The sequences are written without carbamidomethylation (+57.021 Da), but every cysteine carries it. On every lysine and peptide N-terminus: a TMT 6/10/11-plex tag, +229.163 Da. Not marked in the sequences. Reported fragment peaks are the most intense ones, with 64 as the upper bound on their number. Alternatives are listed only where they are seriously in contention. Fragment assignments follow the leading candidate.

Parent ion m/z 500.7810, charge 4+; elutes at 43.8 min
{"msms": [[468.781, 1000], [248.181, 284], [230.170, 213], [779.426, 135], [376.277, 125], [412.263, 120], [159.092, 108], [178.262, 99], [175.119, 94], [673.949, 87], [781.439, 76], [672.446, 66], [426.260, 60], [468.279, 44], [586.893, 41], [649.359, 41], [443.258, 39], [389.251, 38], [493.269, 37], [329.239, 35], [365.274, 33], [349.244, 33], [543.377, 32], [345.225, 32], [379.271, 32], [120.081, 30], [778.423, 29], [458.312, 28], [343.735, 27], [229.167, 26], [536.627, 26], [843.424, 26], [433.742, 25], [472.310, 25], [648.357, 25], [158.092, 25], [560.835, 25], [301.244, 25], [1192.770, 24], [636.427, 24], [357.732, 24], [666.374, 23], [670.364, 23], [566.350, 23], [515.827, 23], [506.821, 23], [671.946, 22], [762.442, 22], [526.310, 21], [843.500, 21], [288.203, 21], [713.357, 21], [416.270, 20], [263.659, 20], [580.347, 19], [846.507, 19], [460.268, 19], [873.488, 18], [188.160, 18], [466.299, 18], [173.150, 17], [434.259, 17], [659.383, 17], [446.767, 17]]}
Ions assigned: 175.119 = y(1)+ +R, 288.203 = y(2)+ +I, 389.251 = y(3)+ +T, 526.310 = y(4)+ +H, 263.659 = y(4)++, 670.364 = y(6)+ +GS, 379.271 = b(3)++ +KGI, 472.310 = b(4)++ +W, 515.827 = b(5)++ +S, 580.347 = b(6)++ +E, 158.092 = y(1)-NH3+, 506.821 = b(5)-H2O++, 159.092 = immonium W, 230.170 = tag ion
Peptide: KGIWSEGNGSHTIR
Estimated confidence: 0.90
Alternatives: none
Modifications: only the fixed ones
Chemical formula: C82[13C]8H144N24[15N]2O25
Calculated mass: 1999.1005 Da
Mass error: -2.8 ppm
Explained intensity: 18%
Cleavages seen: 9 of 13
Observed mass: 1999.095 Da

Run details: This one is from Cricetulus griseus. Experimental condition: tmt channels: CHO-K1-IgG cells, CHL-YN-IgG cells, lung tissue (triplicates); fraction: 24. Protease for the digest: trypsin. The instrument in this experiment was Orbitrap Fusion Lumos; ions were fragmented by HCD.